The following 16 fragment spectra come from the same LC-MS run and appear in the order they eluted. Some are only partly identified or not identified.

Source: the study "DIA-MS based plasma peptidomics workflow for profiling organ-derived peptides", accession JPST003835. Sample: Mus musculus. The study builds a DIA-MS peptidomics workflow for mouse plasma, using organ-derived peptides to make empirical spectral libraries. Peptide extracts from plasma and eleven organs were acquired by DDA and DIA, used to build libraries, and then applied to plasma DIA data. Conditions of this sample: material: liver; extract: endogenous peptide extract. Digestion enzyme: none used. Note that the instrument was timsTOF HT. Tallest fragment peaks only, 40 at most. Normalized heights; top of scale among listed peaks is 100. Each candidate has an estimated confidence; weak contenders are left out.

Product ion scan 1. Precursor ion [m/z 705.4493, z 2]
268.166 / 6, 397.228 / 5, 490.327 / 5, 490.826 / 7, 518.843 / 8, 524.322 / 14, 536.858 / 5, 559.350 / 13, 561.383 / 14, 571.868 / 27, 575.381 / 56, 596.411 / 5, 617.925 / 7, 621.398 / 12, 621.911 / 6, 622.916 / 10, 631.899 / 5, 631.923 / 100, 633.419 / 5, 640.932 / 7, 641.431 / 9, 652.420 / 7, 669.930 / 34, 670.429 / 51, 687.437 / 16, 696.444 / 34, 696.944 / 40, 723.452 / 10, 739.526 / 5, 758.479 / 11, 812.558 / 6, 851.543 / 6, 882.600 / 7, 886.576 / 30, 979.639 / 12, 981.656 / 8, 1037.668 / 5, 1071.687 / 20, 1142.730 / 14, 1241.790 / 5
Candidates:
  APVAGKKAKKGILE	confident
Precursor neutral mass: 1408.884 Da
Fragment assignments: 268.17 b3+ | 490.33 b10++ | 490.83 b10++ isotope | 518.84 b11++ | 524.32 b6+ | 559.35 y5+ | 571.87 y11++ | 575.38 b12++ | 621.40 y12++ | 622.92 b13-H2O++ | 631.92 b13++ | 652.42 b7+ | 669.93 y13++ | 670.43 y13++ isotope | 687.44 y6+ | 696.44 precursor-H2O++ | 696.94 precursor-NH3++ | 723.45 b8+ | 758.48 y7+ | 851.54 b9+ | 886.58 y8+ | 979.64 b10+ | 1071.69 y10+ | 1142.73 y11+ | 1241.79 y12+

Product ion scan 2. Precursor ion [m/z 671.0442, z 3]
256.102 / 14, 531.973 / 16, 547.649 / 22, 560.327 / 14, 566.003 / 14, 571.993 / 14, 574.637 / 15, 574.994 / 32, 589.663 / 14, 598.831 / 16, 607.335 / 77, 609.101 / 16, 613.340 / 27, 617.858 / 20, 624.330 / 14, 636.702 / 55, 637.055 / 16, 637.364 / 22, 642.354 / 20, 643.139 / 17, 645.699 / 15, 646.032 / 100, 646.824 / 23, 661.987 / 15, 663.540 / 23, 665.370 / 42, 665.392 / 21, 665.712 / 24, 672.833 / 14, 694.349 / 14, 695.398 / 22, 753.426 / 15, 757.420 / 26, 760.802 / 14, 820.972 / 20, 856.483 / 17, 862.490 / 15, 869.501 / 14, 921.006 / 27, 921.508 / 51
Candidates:
  AVEAKKTYVRDKPHVNVG	probable
Source protein: Elongation factor Tu, mitochondrial (Tufm, Q8BFR5)
Precursor neutral mass: 2010.111 Da
Fragment assignments: 642.35 y11++ | 665.37 precursor-NH3+++ | 695.40 b12++ | 820.97 y14++ | 856.48 y15++ | 921.01 y16++ | 921.51 y16++ isotope

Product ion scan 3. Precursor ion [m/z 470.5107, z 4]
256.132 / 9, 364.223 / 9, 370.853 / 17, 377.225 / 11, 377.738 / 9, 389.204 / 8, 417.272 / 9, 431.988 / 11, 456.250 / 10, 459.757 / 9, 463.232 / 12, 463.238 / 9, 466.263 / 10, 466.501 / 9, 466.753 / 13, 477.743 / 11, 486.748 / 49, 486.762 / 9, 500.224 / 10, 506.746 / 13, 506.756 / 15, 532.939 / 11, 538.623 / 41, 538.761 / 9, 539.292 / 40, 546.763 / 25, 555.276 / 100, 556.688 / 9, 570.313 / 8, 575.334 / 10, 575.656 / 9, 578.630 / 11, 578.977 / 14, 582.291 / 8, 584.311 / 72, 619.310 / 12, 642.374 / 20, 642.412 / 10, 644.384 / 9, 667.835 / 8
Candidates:
  KFRLPQPSSGRESPRH	probable
Source protein: NADH dehydrogenase [ubiquinone] flavoprotein 3, mitochondrial (Ndufv3, Q8BK30)
Precursor neutral mass: 1878.014 Da
Fragment assignments: 377.23 b6-NH3++ | 463.23 y8++ | 506.75 y9++ | 546.76 y10-NH3++ | 555.28 y10++ | 584.31 y15+++ | 619.31 y11++ | 642.41 b5+ | 667.84 y12++

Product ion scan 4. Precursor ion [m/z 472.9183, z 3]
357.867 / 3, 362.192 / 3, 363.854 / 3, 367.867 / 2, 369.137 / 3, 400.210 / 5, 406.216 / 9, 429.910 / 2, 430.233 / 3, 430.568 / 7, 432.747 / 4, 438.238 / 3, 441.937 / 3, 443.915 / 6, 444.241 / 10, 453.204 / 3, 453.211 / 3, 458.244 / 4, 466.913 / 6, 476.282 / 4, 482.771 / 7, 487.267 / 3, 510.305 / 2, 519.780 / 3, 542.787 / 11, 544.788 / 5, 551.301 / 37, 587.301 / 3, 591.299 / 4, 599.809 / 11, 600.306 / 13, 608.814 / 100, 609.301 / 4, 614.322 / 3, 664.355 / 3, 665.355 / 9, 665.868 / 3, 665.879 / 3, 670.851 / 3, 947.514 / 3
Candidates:
  SLDHTSIRRGFQ	probable
Source protein: Cytochrome c1, heme protein, mitochondrial (Cyc1, Q9D0M3)
Precursor neutral mass: 1415.733 Da
Fragment assignments: 367.87 y9+++ | 453.21 b4+ | 466.91 precursor-H2O+++ | 482.77 y8++ | 542.79 y9-NH3++ | 551.30 y9++ | 599.81 y10-H2O++ | 600.31 y10-NH3++ | 608.81 y10++ | 665.36 y11++ | 947.51 y8-NH3+

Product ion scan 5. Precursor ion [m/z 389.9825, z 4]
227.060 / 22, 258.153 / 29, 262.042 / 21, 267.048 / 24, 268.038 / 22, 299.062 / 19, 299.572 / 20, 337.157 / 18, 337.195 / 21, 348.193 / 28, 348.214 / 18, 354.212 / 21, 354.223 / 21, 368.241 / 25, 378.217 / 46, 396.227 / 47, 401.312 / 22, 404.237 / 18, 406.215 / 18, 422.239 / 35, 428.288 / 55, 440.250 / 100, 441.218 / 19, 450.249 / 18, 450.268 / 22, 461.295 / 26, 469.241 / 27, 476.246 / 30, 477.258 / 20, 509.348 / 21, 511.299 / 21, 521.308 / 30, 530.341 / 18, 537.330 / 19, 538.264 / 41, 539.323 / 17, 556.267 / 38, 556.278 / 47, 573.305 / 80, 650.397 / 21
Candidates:
  EVKTVTVKVPQKNS	probable
Source protein: Aldehyde dehydrogenase, mitochondrial (Aldh2, P47738)
Precursor neutral mass: 1555.901 Da
Fragment assignments: 348.19 y3+ | 354.21 internal PQK | 428.29 internal VKTV | 440.25 b4-H2O+ | 450.27 y8++ | 476.25 y4+ | 539.32 b5-H2O+ | 556.27 y5-NH3+ | 573.31 y5+

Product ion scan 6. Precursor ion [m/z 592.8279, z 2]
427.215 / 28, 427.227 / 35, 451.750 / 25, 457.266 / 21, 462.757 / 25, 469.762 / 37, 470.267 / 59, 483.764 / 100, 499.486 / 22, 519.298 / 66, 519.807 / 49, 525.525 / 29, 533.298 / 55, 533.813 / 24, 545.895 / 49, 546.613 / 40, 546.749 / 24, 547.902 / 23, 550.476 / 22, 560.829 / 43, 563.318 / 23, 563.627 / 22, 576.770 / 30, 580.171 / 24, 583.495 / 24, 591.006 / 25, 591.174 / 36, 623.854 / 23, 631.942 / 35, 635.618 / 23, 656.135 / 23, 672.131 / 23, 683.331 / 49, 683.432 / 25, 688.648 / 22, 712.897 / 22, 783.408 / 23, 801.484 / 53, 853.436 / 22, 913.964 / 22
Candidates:
  M(ox)HVNGKVALVT	confident
Source protein: 15-hydroxyprostaglandin dehydrogenase [NAD(+)] (Hpgd, Q8VCC1)
Precursor neutral mass: 1183.641 Da
Fragment assignments: 483.76 b9++ | 533.30 b10++ | 560.83 precursor-CH4SO++ | 683.33 b6+ | 801.48 y8+ | 853.44 b8+

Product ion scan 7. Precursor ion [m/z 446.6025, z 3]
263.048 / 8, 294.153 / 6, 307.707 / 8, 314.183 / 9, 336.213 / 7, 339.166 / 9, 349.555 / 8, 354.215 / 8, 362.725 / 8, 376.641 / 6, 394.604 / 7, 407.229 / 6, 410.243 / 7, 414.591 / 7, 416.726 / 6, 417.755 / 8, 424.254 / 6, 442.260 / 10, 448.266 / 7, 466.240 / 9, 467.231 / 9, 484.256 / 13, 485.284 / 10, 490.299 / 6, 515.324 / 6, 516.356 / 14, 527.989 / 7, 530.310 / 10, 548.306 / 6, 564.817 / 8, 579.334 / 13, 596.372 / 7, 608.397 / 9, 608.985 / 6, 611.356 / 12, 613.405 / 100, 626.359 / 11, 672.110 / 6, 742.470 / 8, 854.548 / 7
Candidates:
  QNLQLQPGKAKL	probable
Source protein: Sterol carrier protein 2 (Scp2, P32020)
Precursor neutral mass: 1336.786 Da
Fragment assignments: 339.17 b3-NH3+ | 354.22 internal PGKA | 362.73 y7-NH3++ | 466.24 b4-H2O+ | 467.23 b4-NH3+ | 484.26 b4+ | 516.36 y5+ | 579.33 b5-H2O+ | 596.37 y6-NH3+ | 613.41 y6+ | 854.55 y8+

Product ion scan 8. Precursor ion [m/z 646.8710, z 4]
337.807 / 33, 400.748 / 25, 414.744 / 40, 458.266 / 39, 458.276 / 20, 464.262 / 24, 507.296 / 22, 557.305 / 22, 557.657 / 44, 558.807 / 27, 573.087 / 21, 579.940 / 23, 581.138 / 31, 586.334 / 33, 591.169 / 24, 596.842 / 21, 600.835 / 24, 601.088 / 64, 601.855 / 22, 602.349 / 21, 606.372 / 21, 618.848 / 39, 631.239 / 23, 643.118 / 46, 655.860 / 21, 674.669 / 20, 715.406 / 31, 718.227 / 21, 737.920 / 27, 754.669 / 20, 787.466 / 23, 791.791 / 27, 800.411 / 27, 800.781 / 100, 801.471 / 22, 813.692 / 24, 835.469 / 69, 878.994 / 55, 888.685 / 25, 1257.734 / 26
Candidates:
  AIHKQHLSPVDTAYFRKPLLLH	possible
Precursor neutral mass: 2583.455 Da
Fragment assignments: 414.74 b7++ | 458.27 b8++ | 586.33 y15+++ | 600.84 y20++++ | 601.09 y20++++ isotope | 715.41 b6+ | 800.78 y20+++ | 835.47 y14++ | 878.99 y15++ | 1257.73 y10+

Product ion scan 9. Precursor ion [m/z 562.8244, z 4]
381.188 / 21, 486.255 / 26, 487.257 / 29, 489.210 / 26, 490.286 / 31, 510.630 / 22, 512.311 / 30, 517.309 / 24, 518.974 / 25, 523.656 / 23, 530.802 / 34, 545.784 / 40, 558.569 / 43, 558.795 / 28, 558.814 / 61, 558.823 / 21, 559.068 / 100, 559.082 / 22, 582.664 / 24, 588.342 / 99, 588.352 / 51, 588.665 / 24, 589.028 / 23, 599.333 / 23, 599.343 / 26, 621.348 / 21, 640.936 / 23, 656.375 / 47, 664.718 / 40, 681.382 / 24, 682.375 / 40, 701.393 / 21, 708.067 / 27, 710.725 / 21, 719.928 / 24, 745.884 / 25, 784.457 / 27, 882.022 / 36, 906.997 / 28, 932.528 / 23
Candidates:
  KELDPVQKLFVDKIREYK	probable
Precursor neutral mass: 2247.268 Da
Fragment assignments: 486.26 b4+ | 517.31 b9-H2O++ | 530.80 y17++++ | 558.57 precursor-NH3++++ | 558.82 precursor-NH3++++ isotope | 588.34 y14+++ | 599.33 y9++ | 682.38 b6+ | 701.39 b17+++ | 719.93 y11++ | 882.02 y14++

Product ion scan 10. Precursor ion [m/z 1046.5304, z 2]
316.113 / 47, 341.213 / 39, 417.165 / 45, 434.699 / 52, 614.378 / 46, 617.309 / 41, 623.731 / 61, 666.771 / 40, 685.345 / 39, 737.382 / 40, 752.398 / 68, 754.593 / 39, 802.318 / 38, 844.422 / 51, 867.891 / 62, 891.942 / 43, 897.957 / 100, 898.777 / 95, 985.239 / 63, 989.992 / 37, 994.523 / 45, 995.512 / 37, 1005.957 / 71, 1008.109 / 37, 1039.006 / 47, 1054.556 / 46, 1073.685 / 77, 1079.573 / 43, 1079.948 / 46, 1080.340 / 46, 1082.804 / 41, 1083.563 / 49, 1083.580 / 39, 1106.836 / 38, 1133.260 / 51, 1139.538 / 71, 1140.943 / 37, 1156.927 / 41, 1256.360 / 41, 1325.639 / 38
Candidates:
  DALEEEDNVLVLKKSNFE	possible
Precursor neutral mass: 2091.046 Da
Fragment assignments: 752.40 y6+ | 802.32 b7+

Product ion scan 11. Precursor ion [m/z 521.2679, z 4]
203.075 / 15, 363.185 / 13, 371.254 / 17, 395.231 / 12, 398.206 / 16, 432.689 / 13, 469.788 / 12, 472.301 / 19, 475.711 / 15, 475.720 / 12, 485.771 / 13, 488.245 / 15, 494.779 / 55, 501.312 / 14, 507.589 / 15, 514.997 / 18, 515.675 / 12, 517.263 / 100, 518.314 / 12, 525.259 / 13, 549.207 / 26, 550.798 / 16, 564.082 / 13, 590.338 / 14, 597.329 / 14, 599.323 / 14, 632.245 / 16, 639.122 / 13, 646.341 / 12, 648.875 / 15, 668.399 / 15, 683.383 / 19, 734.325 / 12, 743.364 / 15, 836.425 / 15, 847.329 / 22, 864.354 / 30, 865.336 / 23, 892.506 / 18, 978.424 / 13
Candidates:
  QDEGHLSDIVPFKVPGKDT	possible
Precursor neutral mass: 2081.042 Da
Fragment assignments: 363.19 y3+ | 398.21 internal PGKD | 485.77 y9-H2O++ | 494.78 y9++ | 517.26 y5+ | 549.21 b5-H2O+ | 864.35 b8-H2O+ | 865.34 b8-NH3+ | 978.42 b9-NH3+

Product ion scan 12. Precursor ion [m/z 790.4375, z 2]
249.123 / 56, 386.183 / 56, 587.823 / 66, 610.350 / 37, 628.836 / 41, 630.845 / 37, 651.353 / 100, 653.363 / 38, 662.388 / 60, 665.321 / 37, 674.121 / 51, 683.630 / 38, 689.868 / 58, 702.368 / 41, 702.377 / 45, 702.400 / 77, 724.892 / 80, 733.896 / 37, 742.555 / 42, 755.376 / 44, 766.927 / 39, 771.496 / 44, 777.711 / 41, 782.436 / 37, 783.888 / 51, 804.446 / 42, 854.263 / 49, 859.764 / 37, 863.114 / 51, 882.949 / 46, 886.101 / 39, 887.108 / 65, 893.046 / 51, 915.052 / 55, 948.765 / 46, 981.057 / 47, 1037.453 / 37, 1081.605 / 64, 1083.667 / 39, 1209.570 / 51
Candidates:
  AWQIGKKGTVMTFL	probable
Source protein: D-dopachrome decarboxylase (Ddt, O35215)
Precursor neutral mass: 1578.860 Da
Fragment assignments: 386.18 b3+ | 651.35 b12++ | 653.36 y12-NH3++ | 724.89 b13++ | 1081.61 y10+

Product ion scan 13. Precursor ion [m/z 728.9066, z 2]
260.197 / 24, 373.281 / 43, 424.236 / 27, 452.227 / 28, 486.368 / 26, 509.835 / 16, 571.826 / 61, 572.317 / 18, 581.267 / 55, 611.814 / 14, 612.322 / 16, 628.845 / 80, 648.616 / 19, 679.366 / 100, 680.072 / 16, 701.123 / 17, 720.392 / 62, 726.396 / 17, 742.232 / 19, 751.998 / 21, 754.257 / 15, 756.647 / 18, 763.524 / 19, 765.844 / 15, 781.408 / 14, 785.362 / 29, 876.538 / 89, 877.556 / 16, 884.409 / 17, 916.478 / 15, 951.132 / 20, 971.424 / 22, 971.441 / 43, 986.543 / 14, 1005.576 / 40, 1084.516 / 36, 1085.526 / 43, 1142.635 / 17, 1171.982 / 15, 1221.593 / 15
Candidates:
  VTNHEFGWLLLK	confident
Precursor neutral mass: 1455.799 Da
Fragment assignments: 260.20 y2+ | 373.28 y3+ | 452.23 b4+ | 486.37 y4+ | 571.83 y9++ | 581.27 b5+ | 628.85 y10++ | 679.37 y11++ | 720.39 precursor-NH3++ | 785.36 b7+ | 876.54 y7+ | 971.44 b8+ | 1005.58 y8+ | 1084.52 b9+ | 1085.53 b9+ isotope | 1142.64 y9+

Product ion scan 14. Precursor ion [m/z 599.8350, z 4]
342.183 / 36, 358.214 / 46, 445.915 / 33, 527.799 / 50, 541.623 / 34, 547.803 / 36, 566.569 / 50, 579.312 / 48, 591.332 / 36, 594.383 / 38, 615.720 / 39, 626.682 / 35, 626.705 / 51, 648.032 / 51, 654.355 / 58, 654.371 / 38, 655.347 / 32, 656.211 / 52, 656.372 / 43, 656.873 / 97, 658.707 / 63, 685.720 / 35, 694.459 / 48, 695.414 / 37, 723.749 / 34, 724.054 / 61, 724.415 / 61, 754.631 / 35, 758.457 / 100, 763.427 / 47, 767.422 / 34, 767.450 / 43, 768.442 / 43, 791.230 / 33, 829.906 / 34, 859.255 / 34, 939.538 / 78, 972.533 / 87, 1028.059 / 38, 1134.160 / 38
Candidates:
  PMILGYWNVRGLTHPIRM(ox)LL	probable
Source protein: Glutathione S-transferase Mu 1 (Gstm1, P10649)
Precursor neutral mass: 2395.311 Da
Fragment assignments: 342.18 b3+ | 579.31 b15+++ | 648.03 y16+++ | 685.72 y17+++ | 694.46 y6-CH4SO+ | 758.46 y6+ | 768.44 y13++ | 1028.06 y17++

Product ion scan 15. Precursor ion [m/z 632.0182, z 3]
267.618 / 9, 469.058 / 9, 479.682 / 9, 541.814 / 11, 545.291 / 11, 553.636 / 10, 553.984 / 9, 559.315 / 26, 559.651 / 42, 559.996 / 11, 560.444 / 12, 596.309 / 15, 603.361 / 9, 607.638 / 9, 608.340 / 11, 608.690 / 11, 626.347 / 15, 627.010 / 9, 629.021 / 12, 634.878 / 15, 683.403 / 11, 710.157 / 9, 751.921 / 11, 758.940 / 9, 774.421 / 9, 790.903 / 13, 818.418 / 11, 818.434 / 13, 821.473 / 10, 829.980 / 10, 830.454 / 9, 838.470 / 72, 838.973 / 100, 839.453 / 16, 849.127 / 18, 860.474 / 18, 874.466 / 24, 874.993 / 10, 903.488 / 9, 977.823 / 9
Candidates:
  AFPNLRDFLARFEGLK	possible
Precursor neutral mass: 1893.033 Da
Fragment assignments: 559.32 y14+++ | 559.65 y14+++ isotope | 608.34 y15+++ | 626.35 precursor-NH3+++ | 838.47 y14++ | 838.97 y14++ isotope | 874.47 b15++ | 903.49 y15-NH3++

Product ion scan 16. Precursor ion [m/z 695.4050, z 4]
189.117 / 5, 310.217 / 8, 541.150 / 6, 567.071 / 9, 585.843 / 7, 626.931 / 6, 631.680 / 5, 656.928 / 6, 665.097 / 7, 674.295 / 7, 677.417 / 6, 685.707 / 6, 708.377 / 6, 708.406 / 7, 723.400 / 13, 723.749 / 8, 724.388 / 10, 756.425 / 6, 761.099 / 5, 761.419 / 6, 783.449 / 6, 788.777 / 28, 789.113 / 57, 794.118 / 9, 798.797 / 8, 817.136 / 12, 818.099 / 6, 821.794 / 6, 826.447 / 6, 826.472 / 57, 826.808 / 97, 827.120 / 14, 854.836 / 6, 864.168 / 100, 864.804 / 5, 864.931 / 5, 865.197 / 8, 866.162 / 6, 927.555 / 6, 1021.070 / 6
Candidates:
  GRPLEMIEPRTLQYKLLEPVLLLG	unlikely
Precursor neutral mass: 2777.591 Da
Fragment assignments: 723.40 b18+++ | 761.42 b13++ | 788.78 b20+++ | 789.11 b20+++ isotope | 826.47 b21+++ | 826.81 b21+++ isotope | 864.17 b22+++